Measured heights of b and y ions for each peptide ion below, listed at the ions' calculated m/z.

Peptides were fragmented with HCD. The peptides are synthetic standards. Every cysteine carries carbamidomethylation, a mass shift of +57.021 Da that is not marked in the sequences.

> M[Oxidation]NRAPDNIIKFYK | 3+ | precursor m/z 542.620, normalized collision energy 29
    147.113 (rel. 0.23) (y1+)
    209.597 (rel. 0.02) (b3++)
    245.116 (rel. 0.04) (b4++)
    293.173 (rel. 0.01) (y4++)
    293.642 (rel. 0.01) (b5++)
    310.176 (rel. 0.20) (y2+)
    349.715 (rel. 0.13) (y5++)
    351.155 (rel. 0.12) (b6++)
    406.257 (rel. 0.10) (y6++)
    408.177 (rel. 0.37) (b7++)
    418.187 (rel. 0.08) (b3+)
    457.245 (rel. 0.40) (y3+)
    463.279 (rel. 0.25) (y7++)
    464.719 (rel. 0.18) (b8++)
    489.224 (rel. 0.29) (b4+)
    569.319 (rel. 0.08) (y9++)
    585.340 (rel. 0.48) (y4+)
    604.837 (rel. 0.02) (y10++)
    658.843 (rel. 0.19) (b11++)
    682.888 (rel. 0.04) (y11++)
    698.424 (rel. 1.00) (y5+)
    701.304 (rel. 0.38) (b6+)
    739.909 (rel. 0.08) (y12++)
    740.374 (rel. 0.12) (b12++)
    811.508 (rel. 0.12) (y6+)
    815.346 (rel. 0.82) (b7+)
    925.551 (rel. 0.08) (y7+)
    928.431 (rel. 0.28) (b8+)
    1040.578 (rel. 0.05) (y8+)
    1041.515 (rel. 0.15) (b9+)
    1137.630 (rel. 0.01) (y9+)

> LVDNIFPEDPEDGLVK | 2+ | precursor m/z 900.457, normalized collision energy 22
    147.113 (rel. 0.03) (y1+)
    213.160 (rel. 0.04) (b2+)
    246.181 (rel. 0.02) (y2+)
    328.187 (rel. 0.03) (b3+)
    416.287 (rel. 0.04) (y4+)
    442.230 (rel. 0.13) (b4+)
    531.314 (rel. 0.04) (y5+)
    549.769 (rel. 0.02) (y10++)
    555.314 (rel. 0.32) (b5+)
    623.304 (rel. 0.04) (y11++)
    702.382 (rel. 0.30) (b6+)
    757.409 (rel. 0.16) (y7+)
    794.380 (rel. 0.05) (y14++)
    872.436 (rel. 0.06) (y8+)
    928.477 (rel. 0.02) (b8+)
    1001.479 (rel. 0.03) (y9+)
    1043.504 (rel. 0.05) (b9+)
    1098.531 (rel. 1.00) (y10+)
    1245.600 (rel. 0.57) (y11+)
    1269.600 (rel. 0.02) (b11+)
    1358.684 (rel. 0.04) (y12+)
    1472.727 (rel. 0.01) (y13+)
    1554.732 (rel. 0.01) (b14+)
    1587.754 (rel. 0.03) (y14+)
    1653.801 (rel. 0.02) (b15+)

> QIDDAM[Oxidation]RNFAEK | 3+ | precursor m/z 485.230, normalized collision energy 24
    147.113 (rel. 0.06) (y1+)
    276.155 (rel. 0.02) (y2+)
    347.193 (rel. 0.04) (y3+)
    382.706 (rel. 0.04) (y6++)
    456.224 (rel. 0.06) (y7++)
    491.742 (rel. 0.27) (y8++)
    549.256 (rel. 0.25) (y9++)
    606.769 (rel. 1.00) (y10++)
    654.288 (rel. 0.04) (b11++)
    663.311 (rel. 0.06) (y11++)

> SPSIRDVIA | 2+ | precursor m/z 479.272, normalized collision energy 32
    185.092 (rel. 0.21) (b2+)
    203.139 (rel. 0.16) (y2+)
    272.124 (rel. 0.03) (b3+)
    328.672 (rel. 0.25) (b6++)
    378.206 (rel. 0.25) (b7++)
    434.748 (rel. 0.03) (b8++)
    435.756 (rel. 0.16) (y8++)
    541.309 (rel. 0.03) (b5+)
    573.336 (rel. 0.08) (y5+)
    656.336 (rel. 0.32) (b6+)
    686.420 (rel. 0.11) (y6+)
    755.405 (rel. 1.00) (b7+)
    773.452 (rel. 0.60) (y7+)
    868.489 (rel. 0.12) (b8+)
    870.504 (rel. 0.06) (y8+)

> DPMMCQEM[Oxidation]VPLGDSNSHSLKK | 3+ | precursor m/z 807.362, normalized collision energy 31
    147.113 (rel. 0.26) (y1+)
    213.087 (rel. 0.34) (b2+)
    275.208 (rel. 0.12) (y2+)
    344.127 (rel. 0.65) (b3+)
    450.749 (rel. 0.11) (y8++)
    475.168 (rel. 0.18) (b4+)
    475.324 (rel. 0.10) (y4+)
    508.262 (rel. 0.05) (y9++)
    536.773 (rel. 0.12) (y10++)
    635.199 (rel. 0.11) (b5+)
    641.841 (rel. 0.94) (y12++)
    691.375 (rel. 0.08) (y13++)
    699.415 (rel. 0.11) (y6+)
    763.257 (rel. 0.12) (b6+)
    764.893 (rel. 0.09) (y14++)
    829.414 (rel. 0.10) (y15++)
    892.300 (rel. 0.24) (b7+)
    900.490 (rel. 0.15) (y8+)
    973.459 (rel. 0.28) (y17++)
    1015.517 (rel. 0.11) (y9+)
    1038.979 (rel. 0.20) (y18++)
    1039.335 (rel. 0.18) (b8+)
    1072.538 (rel. 0.51) (y10+)
    1104.499 (rel. 0.06) (y19++)
    1138.404 (rel. 0.16) (b9+)
    1185.622 (rel. 0.11) (y11+)
    1282.675 (rel. 1.00) (y12+)
    1381.743 (rel. 0.09) (y13+)

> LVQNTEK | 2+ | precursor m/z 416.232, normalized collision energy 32
    147.113 (rel. 0.26) (y1+)
    213.160 (rel. 0.27) (b2+)
    276.155 (rel. 0.07) (y2+)
    377.203 (rel. 0.26) (y3+)
    491.246 (rel. 0.32) (y4+)
    619.305 (rel. 1.00) (y5+)
    718.373 (rel. 0.69) (y6+)

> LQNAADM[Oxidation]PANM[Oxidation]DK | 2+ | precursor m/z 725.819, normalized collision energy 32
    147.113 (rel. 0.05) (y1+)
    242.150 (rel. 0.98) (b2+)
    262.140 (rel. 0.09) (y2+)
    356.193 (rel. 0.36) (b3+)
    409.175 (rel. 0.14) (y3+)
    419.675 (rel. 0.02) (y7++)
    427.230 (rel. 0.17) (b4+)
    477.189 (rel. 0.01) (y8++)
    498.267 (rel. 0.04) (b5+)
    512.707 (rel. 0.01) (y9++)
    523.218 (rel. 0.23) (y4+)
    548.226 (rel. 0.02) (y10++)
    594.255 (rel. 0.06) (y5+)
    605.247 (rel. 0.02) (y11++)
    613.294 (rel. 0.04) (b6+)
    669.277 (rel. 0.02) (y12++)
    691.308 (rel. 1.00) (y6+)
    760.329 (rel. 0.04) (b7+)
    838.343 (rel. 0.27) (y7+)
    953.370 (rel. 0.31) (y8+)
    1024.407 (rel. 0.34) (y9+)
    1095.445 (rel. 0.17) (y10+)
    1209.487 (rel. 0.39) (y11+)

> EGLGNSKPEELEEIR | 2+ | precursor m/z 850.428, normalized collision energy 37
    175.119 (rel. 0.09) (y1+)
    187.071 (rel. 0.06) (b2+)
    288.203 (rel. 0.17) (y2+)
    300.155 (rel. 0.01) (b3+)
    417.246 (rel. 0.05) (y3+)
    471.220 (rel. 0.01) (b5+)
    507.759 (rel. 0.02) (y8++)
    546.288 (rel. 0.03) (y4+)
    571.806 (rel. 0.02) (y9++)
    659.372 (rel. 0.08) (y5+)
    700.854 (rel. 0.02) (y12++)
    785.907 (rel. 0.02) (y14++)
    788.415 (rel. 0.08) (y6+)
    917.457 (rel. 0.04) (y7+)
    1014.510 (rel. 1.00) (y8+)
    1142.605 (rel. 0.09) (y9+)
    1229.637 (rel. 0.09) (y10+)
    1343.680 (rel. 0.02) (y11+)
    1400.702 (rel. 0.04) (y12+)

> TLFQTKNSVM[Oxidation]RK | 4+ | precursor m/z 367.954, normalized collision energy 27
    147.113 (rel. 0.36) (y1+)
    215.139 (rel. 0.14) (b2+)
    225.628 (rel. 0.02) (y3++)
    275.163 (rel. 0.01) (y4++)
    303.214 (rel. 0.02) (y2+)
    318.679 (rel. 0.03) (y5++)
    369.869 (rel. 0.02) (y9+++)
    375.700 (rel. 0.08) (y6++)
    418.892 (rel. 0.80) (y10+++)
    439.747 (rel. 0.13) (y7++)
    450.249 (rel. 0.21) (y3+)
    456.587 (rel. 0.14) (y11+++)
    490.266 (rel. 1.00) (b4+)
    510.280 (rel. 0.02) (b9++)
    549.318 (rel. 0.40) (y4+)
    554.301 (rel. 0.54) (y9++)
    627.835 (rel. 0.35) (y10++)
    636.350 (rel. 0.10) (y5+)
    750.393 (rel. 0.18) (y6+)
    878.488 (rel. 0.02) (y7+)
    979.535 (rel. 0.02) (y8+)

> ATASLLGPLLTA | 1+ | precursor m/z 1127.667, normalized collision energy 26
    304.187 (rel. 0.16) (y3+)
    331.161 (rel. 0.05) (b4+)
    444.245 (rel. 0.20) (b5+)
    514.324 (rel. 0.93) (y5+)
    557.329 (rel. 0.30) (b6+)
    571.345 (rel. 1.00) (y6+)
    614.351 (rel. 0.22) (b7+)
    684.429 (rel. 0.34) (y7+)
    711.404 (rel. 0.11) (b8+)
    797.513 (rel. 0.09) (y8+)
    824.488 (rel. 0.46) (b9+)
    937.572 (rel. 0.41) (b10+)
    1038.619 (rel. 0.22) (b11+)

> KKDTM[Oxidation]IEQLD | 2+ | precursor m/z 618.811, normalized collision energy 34
    134.045 (rel. 0.54) (y1+)
    247.129 (rel. 1.00) (y2+)
    257.197 (rel. 0.19) (b2+)
    310.657 (rel. 0.07) (b5++)
    367.199 (rel. 0.17) (b6++)
    372.224 (rel. 0.12) (b3+)
    375.187 (rel. 0.19) (y3+)
    431.721 (rel. 0.31) (b7++)
    473.272 (rel. 0.10) (b4+)
    495.750 (rel. 0.65) (b8++)
    552.292 (rel. 0.19) (b9++)
    620.307 (rel. 0.39) (b5+)
    733.391 (rel. 0.46) (b6+)
    862.434 (rel. 0.63) (b7+)
    990.492 (rel. 0.75) (b8+)

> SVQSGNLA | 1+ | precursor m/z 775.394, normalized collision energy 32
    187.108 (rel. 0.80) (b2+)
    203.139 (rel. 0.16) (y2+)
    315.166 (rel. 1.00) (b3+)
    402.198 (rel. 0.31) (b4+)
    459.220 (rel. 0.17) (b5+)
    461.235 (rel. 0.17) (y5+)
    573.263 (rel. 0.45) (b6+)
    589.294 (rel. 0.25) (y6+)
    686.347 (rel. 0.75) (b7+)